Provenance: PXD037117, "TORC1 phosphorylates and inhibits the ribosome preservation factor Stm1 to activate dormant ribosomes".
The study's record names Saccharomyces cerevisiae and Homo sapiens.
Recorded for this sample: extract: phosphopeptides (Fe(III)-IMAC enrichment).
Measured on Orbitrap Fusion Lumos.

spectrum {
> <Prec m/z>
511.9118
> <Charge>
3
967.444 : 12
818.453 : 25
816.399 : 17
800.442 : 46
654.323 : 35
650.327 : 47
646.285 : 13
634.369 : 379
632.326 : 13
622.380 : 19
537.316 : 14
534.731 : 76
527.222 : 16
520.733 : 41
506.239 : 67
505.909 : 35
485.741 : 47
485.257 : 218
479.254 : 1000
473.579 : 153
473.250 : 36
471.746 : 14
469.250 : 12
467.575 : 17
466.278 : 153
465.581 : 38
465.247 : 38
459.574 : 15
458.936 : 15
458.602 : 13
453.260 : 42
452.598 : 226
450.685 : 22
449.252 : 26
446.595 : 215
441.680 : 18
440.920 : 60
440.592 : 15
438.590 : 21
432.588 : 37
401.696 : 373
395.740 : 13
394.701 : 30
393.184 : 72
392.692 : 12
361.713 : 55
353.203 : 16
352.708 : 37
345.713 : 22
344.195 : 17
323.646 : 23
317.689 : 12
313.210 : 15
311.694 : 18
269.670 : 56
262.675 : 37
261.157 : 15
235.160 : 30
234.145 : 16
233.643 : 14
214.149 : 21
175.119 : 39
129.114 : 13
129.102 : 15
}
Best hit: no peptide assigned
Observed mass: 1532.714 Da